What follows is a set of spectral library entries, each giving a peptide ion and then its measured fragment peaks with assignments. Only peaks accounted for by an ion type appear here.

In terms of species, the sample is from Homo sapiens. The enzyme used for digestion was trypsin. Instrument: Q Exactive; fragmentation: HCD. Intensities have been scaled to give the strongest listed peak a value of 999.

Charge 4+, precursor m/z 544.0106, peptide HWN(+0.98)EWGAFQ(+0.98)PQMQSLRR
159.092 622 immonium W
175.119 276 y1
226.119 98 internal-PQ
249.124 91 internal-FQ(+0.98)-CO
276.135 87 internal-GAF
277.116 58 internal-FQ(+0.98)
296.151 99 a2
324.146 200 b2
339.187 71 y8+++
395.721 53 y6++
439.172 54 b3
459.751 54 y7++
499.765 128 y8-NH3++
508.278 999 y8++
550.204 119 b4-H2O
563.793 104 y9-H2O++
568.216 149 b4
572.799 189 y9++
646.333 431 y10++
681.853 148 y11++
710.364 361 y12++
773.408 68 y6-NH3
811.317 175 b6
882.354 140 b7
998.521 86 y8-NH3
Posterior probability: 99%

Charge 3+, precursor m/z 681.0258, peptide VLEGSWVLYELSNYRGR
136.076 97 immonium Y
159.092 158 immonium W
173.129 121 internal-LS-CO
175.119 108 y1
185.165 634 a2
201.124 51 internal-LS
213.160 268 b2
215.139 87 internal-LE-CO
243.134 72 internal-LE
433.236 49 y7++
579.291 81 y9++
635.832 191 y10++
685.367 106 y11++
685.865 112 y11++ isotope
778.406 167 y12++
821.922 79 y13++
822.426 91 y13++ isotope
841.426 53 y14-H2O++
850.431 583 y14++
905.947 173 y15-H2O++
914.953 999 y15++
971.494 217 y16++
977.484 55 y8-NH3
1140.552 80 y9-NH3
1253.635 88 y10-NH3
Posterior probability: 99%

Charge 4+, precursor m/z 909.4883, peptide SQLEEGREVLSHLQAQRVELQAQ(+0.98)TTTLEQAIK
129.102 331 y1-H2O
130.086 225 y1-NH3
147.113 438 y1
216.098 575 b2
260.197 255 y2
459.294 305 y4
588.337 226 y5
674.340 341 b12-H2O++
683.345 352 b12++
683.845 365 b12++ isotope
701.421 258 y6
730.718 227 b19+++
739.884 443 b13++
802.464 414 y7
803.910 229 b14++
811.098 474 b21+++
834.776 310 b22+++
835.108 562 b22+++ isotope
877.792 568 b23+++
903.512 404 y8
904.978 313 precursor-H2O++++
905.233 634 precursor-NH3++++
905.477 999 precursor-NH3++++ isotope
905.726 917 precursor-NH3++++ 2nd isotope
911.470 254 b24+++
1004.561 563 y9
1015.047 256 y18++
1079.080 679 y19++
1133.599 334 y10
1135.619 601 y20++
1152.117 236 b20++
1204.650 522 y11
1228.616 457 b11
Posterior probability: 90%
Next best: SQLEEGREVLSHLQAQRVELQ(+0.98)AQTTTLEQAIK: 5%